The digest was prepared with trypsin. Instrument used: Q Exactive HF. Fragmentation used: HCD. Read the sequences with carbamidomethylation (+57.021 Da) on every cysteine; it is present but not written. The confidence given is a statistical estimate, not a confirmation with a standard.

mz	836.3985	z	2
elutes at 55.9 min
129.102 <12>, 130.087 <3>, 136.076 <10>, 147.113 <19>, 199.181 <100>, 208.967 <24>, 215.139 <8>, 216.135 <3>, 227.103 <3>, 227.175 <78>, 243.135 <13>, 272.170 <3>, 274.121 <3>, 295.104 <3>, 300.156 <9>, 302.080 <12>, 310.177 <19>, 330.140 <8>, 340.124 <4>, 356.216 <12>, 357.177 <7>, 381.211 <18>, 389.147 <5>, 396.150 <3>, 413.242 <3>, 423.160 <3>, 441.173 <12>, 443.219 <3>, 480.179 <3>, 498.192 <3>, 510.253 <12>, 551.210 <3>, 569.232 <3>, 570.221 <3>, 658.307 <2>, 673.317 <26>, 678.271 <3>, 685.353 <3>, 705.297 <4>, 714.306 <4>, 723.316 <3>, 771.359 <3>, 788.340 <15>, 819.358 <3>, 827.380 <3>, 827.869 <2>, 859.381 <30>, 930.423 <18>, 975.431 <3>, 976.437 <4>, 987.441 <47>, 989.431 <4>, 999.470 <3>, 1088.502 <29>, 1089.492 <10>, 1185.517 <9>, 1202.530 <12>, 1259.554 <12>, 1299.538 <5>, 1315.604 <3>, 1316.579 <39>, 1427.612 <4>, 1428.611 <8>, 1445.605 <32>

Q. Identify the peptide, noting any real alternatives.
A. {"ILEGGNTGAADYEAYK": 0.99}

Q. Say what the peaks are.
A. 129.102 y1-H2O+, 130.087 y1-NH3+, 136.076 Y immonium, 147.113 y1+, 199.181 a2+, 215.139 internal LE-CO, 227.175 b2+, 243.135 internal LE, 300.156 internal LEG, 310.177 y2+, 330.140 internal GGNT, 356.216 b3+, 357.177 internal LEGG, 381.211 y3+, 413.242 b4+, 510.253 y4+, 673.317 y5+, 685.353 b7+, 714.306 y14-H2O++, 723.316 y14++, 788.340 y6+, 827.380 prec-H2O++, 827.869 prec-NH3++, 859.381 y7+, 930.423 y8+, 987.441 y9+, 999.470 b11+, 1088.502 y10+, 1185.517 y11-NH3+, 1202.530 y11+, 1259.554 y12+, 1299.538 y13-NH3+, 1316.579 y13+, 1427.612 y14-H2O+, 1428.611 y14-NH3+, 1445.605 y14+

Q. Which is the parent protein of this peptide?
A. Poly(A)-specific ribonuclease PARN (PARN, Q9LG26), residues 607 to 622; the same sequence is also encoded elsewhere (other genes: 3).